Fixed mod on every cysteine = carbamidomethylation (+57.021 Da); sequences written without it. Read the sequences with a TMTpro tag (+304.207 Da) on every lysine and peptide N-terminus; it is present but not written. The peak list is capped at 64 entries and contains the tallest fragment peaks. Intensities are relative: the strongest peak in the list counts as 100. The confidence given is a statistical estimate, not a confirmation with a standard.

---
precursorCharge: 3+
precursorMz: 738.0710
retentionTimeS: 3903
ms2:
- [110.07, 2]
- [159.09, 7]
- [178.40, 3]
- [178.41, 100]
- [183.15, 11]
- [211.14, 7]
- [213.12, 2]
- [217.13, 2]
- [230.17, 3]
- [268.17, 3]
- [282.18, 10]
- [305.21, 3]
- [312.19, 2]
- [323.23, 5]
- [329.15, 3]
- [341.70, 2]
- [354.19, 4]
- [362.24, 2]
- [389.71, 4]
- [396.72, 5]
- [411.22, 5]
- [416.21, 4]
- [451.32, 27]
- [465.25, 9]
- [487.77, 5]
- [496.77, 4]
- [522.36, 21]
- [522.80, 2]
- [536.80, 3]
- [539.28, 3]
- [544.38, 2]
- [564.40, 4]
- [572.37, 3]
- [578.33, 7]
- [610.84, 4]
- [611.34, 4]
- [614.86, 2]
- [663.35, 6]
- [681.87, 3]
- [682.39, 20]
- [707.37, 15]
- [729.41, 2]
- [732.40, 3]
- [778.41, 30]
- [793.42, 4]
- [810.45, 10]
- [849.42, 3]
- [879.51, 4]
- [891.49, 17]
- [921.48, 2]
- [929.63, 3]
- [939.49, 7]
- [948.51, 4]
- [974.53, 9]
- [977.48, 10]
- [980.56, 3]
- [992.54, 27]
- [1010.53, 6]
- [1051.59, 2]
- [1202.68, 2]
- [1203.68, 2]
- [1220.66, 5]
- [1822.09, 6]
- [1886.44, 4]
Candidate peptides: {"CLEALTPLAEQCAK": "99%"}
Calculated mass: 2211.1889 Da | Error: +1.0 ppm | Intensity explained: 55% | Cleavages seen: 12 of 13 | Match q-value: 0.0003 | Organism: Homo sapiens | Precursor neutral mass: 2211.191 Da | Residues the ladder does not order: P7-L8
Matched peaks: {"internal-PL-CO": 183.15, "internal-PL": 211.14, "internal-PLA": 282.18, "whole tag": 305.21, "internal-LTP": 312.19, "internal-AEQ": 329.15, "y3++": 341.70, "internal-PLAE": 411.22, "y1": 451.32, "b1": 465.25, "y2": 522.36, "internal-PLAEQ": 539.28, "b2": 578.33, "y8++": 610.84, "y8++ isotope": 611.34, "y3": 682.39, "b3": 707.37, "b4": 778.41, "y4-NH3": 793.42, "y4": 810.45, "b5": 891.49, "y5-H2O": 921.48, "y5": 939.49, "b6-H2O": 974.53, "b6": 992.54, "y6": 1010.53, "b8": 1202.68, "b8 isotope": 1203.68, "y8": 1220.66}

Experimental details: Sampled organism(s): Homo sapiens. Experimental condition: strain: HCT116; material: cell lysate; extract: soluble fraction after 48-58 °C heat gradient; multiplexed treatments: water control, O-acetyl-ADP-ribose, ADP-ribose, nicotinamide, NAD, AMP (1 mM each). Cleavage enzyme: trypsin. These are HCD spectra acquired on Orbitrap Fusion Lumos.